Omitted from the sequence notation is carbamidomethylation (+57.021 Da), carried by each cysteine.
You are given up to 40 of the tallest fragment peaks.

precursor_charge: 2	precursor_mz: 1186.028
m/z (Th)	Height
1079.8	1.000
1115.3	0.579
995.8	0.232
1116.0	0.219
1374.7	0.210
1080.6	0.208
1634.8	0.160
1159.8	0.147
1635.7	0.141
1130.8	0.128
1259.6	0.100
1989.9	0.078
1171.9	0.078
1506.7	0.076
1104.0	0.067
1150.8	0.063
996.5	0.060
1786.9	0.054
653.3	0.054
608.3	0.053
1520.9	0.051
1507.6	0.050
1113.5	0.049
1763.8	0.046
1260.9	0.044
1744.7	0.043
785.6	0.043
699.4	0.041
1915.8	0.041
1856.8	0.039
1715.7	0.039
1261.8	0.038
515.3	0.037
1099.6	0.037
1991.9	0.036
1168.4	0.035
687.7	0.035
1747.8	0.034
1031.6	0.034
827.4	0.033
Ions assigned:
515.3,y5
699.4,y7
827.4,y8
1130.8,y10
1259.6,y11
1374.7,y12
1634.8,y14
1763.8,y15
1989.9,y17
995.8,y17^2
1079.8,y19^2
1115.3,y20^2
1150.8,y21^2
608.3,b7
1856.8,b17
1113.5,y10-NH3
1715.7,a16
1635.7,y14 13C
Possible identities:
1) AAAPAPEEEMDECE(me)QALAAEPK - 75%
2) AAAPAPEEEMDE(me)CEQALAAEPK - 10%
The peaks do not settle the modification site.
Observed mass: 2370.041 Da

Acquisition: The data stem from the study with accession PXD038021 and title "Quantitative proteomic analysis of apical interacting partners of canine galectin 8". Taxon: Canis lupus familiaris. Recorded for this sample: treatment: GST-galectin 8 pull-down; extract: apical biotinylation and two-step affinity purification. Digestion of the proteins employed trypsin. Precursors were fragmented using CID; instrument: LTQ Orbitrap Elite. MS2 resolution: low (0.5 m/z tolerance).